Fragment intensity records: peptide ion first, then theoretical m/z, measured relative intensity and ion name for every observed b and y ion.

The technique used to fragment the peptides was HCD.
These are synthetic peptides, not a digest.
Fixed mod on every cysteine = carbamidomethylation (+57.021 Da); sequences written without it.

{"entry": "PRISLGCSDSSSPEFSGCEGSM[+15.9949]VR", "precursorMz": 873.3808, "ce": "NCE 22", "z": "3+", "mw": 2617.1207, "mz": [175.12, 254.16, 274.19, 421.22, 427.68, 456.19, 493.74, 499.71, 508.25, 537.26, 565.28, 567.36, 573.24, 580.77, 624.29, 624.38, 686.29, 694.32, 729.80, 737.34, 773.32, 784.41, 810.87, 816.84, 854.39, 871.45, 882.90, 911.37, 962.91, 986.47, 998.40, 1027.43, 1073.50, 1145.47, 1160.54, 1222.51, 1247.57, 1274.51, 1371.57, 1458.60, 1473.66], "int": [5.3, 2.8, 3.4, 2.7, 4.8, 2.0, 5.3, 4.0, 4.4, 7.6, 19.5, 2.7, 10.3, 5.1, 25.8, 3.6, 100.0, 12.0, 23.4, 31.8, 2.4, 2.5, 30.1, 3.6, 35.1, 2.5, 8.7, 36.7, 3.6, 6.8, 40.8, 12.8, 4.5, 17.8, 12.0, 3.2, 33.9, 3.9, 28.7, 4.0, 6.9], "label": ["y1", "b2", "y2", "y3", "y7(2+)", "y8(2+)", "b9(2+)", "y9(2+)", "y4", "b10(2+)", "y5", "b5", "y10(2+)", "b11(2+)", "b12(2+)", "b6", "y12(2+)", "y6", "y13(2+)", "b14(2+)", "y14(2+)", "b7", "b15(2+)", "y15(2+)", "b16(2+)", "b8", "b17(2+)", "y8", "b18(2+)", "b9", "y9", "b19(2+)", "b10", "y10", "b11", "b23(2+)", "b12", "y11", "y12", "y13", "b14"]}

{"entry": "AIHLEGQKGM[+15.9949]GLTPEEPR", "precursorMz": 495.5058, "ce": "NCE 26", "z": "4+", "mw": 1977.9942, "mz": [136.59, 175.12, 185.13, 272.17, 282.66, 311.17, 314.16, 322.19, 361.19, 364.68, 375.20, 380.19, 401.21, 417.89, 435.27, 451.57, 467.76, 483.92, 530.26, 541.28, 564.31, 569.79, 598.96, 621.34, 626.33, 627.31, 676.85, 708.35, 728.36, 749.39, 789.90, 854.42, 877.49, 934.51], "int": [0.5, 1.4, 2.1, 20.7, 0.5, 0.4, 80.4, 9.5, 1.6, 7.7, 0.9, 5.3, 10.5, 1.0, 5.1, 35.5, 0.3, 0.3, 17.1, 4.1, 7.3, 45.6, 0.9, 1.7, 22.2, 100.0, 13.3, 0.4, 10.7, 6.5, 1.1, 0.5, 0.8, 0.4], "label": ["y2(2+)", "y1", "b2", "y2", "b5(2+)", "b6(2+)", "y5(2+)", "b3", "b10(3+)", "y6(2+)", "b7(2+)", "b11(3+)", "y3", "b12(3+)", "b4", "b13(3+)", "b9(2+)", "b14(3+)", "y4", "b10(2+)", "b5", "b11(2+)", "y16(3+)", "b6", "b12(2+)", "y5", "b13(2+)", "y13(2+)", "y6", "b7", "b15(2+)", "b16(2+)", "b8", "b9"]}

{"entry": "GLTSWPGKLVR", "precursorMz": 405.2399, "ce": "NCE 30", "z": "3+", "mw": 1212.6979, "mz": [171.11, 175.12, 258.19, 272.16, 274.19, 286.70, 335.22, 387.27, 428.26, 471.78, 515.37, 522.30, 572.39, 669.44, 855.52, 942.55], "int": [11.9, 13.3, 0.6, 1.3, 4.6, 0.6, 45.3, 15.1, 14.4, 5.1, 5.0, 11.9, 17.9, 100.0, 6.7, 1.5], "label": ["b2", "y1", "y4(2+)", "b3", "y2", "y5(2+)", "y6(2+)", "y3", "y7(2+)", "y8(2+)", "y4", "y9(2+)", "y5", "y6", "y7", "y8"]}

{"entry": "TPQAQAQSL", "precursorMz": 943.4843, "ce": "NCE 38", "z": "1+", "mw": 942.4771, "mz": [132.10, 199.11, 219.13, 327.17, 347.19, 398.20, 526.26, 597.30, 725.36, 842.44], "int": [10.4, 30.5, 8.4, 61.4, 5.2, 100.0, 39.8, 22.6, 2.0, 2.9], "label": ["y1", "b2", "y2", "b3", "y3", "b4", "b5", "b6", "b7", "y8"]}

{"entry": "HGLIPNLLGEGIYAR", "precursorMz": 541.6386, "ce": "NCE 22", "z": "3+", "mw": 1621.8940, "mz": [175.12, 246.16, 259.66, 261.66, 290.17, 308.17, 316.68, 354.69, 373.22, 383.20, 409.22, 421.26, 429.76, 439.74, 458.27, 496.28, 518.31, 522.30, 522.80, 551.31, 579.32, 601.83, 607.85, 632.35, 689.38, 708.37, 745.44, 765.39, 858.52, 878.47, 915.54, 991.56, 1044.58, 1101.61], "int": [1.9, 2.8, 1.9, 0.6, 0.3, 0.6, 6.4, 1.2, 44.7, 1.6, 12.5, 13.7, 16.3, 11.5, 7.8, 1.6, 0.4, 5.0, 1.8, 2.4, 28.7, 3.3, 1.0, 45.5, 0.3, 12.2, 62.9, 100.0, 6.9, 15.2, 3.7, 1.2, 0.7, 3.4], "label": ["y1", "y2", "b5(2+)", "y4(2+)", "y5(2+)", "b3", "b6(2+)", "y6(2+)", "b7(2+)", "y7(2+)", "y3", "b4", "b8(2+)", "y8(2+)", "b9(2+)", "y9(2+)", "b5", "y4", "b10(2+)", "b11(2+)", "y5", "y11(2+)", "b12(2+)", "b6", "b13(2+)", "y6", "b7", "y7", "b8", "y8", "b9", "y9", "b10", "b11"]}

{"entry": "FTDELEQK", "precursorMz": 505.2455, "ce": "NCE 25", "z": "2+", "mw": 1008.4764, "mz": [147.11, 249.12, 259.15, 275.17, 364.15, 381.19, 404.21, 431.71, 493.19, 517.30, 606.28, 646.34, 735.32, 761.37, 862.42], "int": [7.2, 50.3, 0.4, 13.0, 5.2, 0.8, 8.7, 6.0, 4.6, 13.3, 2.1, 13.6, 1.8, 100.0, 43.6], "label": ["y1", "b2", "y4(2+)", "y2", "b3", "y6(2+)", "y3", "y7(2+)", "b4", "y4", "b5", "y5", "b6", "y6", "y7"]}

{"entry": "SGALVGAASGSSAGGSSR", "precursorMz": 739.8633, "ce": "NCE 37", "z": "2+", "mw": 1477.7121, "mz": [145.06, 175.12, 216.10, 262.15, 329.18, 406.20, 428.25, 463.23, 485.27, 534.26, 556.31, 621.30, 708.33, 765.35, 852.38, 923.42, 994.45, 1051.48, 1150.54], "int": [1.0, 7.8, 22.6, 2.5, 21.8, 1.8, 3.3, 6.9, 2.5, 5.8, 1.6, 6.5, 6.8, 22.6, 43.4, 41.5, 20.2, 100.0, 30.5], "label": ["b2", "y1", "b3", "y2", "b4", "y4", "b5", "y5", "b6", "y6", "b7", "y7", "y8", "y9", "y10", "y11", "y12", "y13", "y14"]}

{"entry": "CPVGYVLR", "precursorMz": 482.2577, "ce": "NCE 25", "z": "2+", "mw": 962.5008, "mz": [175.12, 258.09, 288.20, 353.72, 357.16, 387.27, 402.24, 414.18, 550.33, 577.24, 607.36, 676.31, 706.42, 789.40, 803.48], "int": [9.7, 14.0, 7.9, 4.6, 48.8, 17.2, 49.7, 5.1, 16.4, 2.4, 100.0, 1.4, 48.7, 1.3, 14.4], "label": ["y1", "b2", "y2", "y6(2+)", "b3", "y3", "y7(2+)", "b4", "y4", "b5", "y5", "b6", "y6", "b7", "y7"]}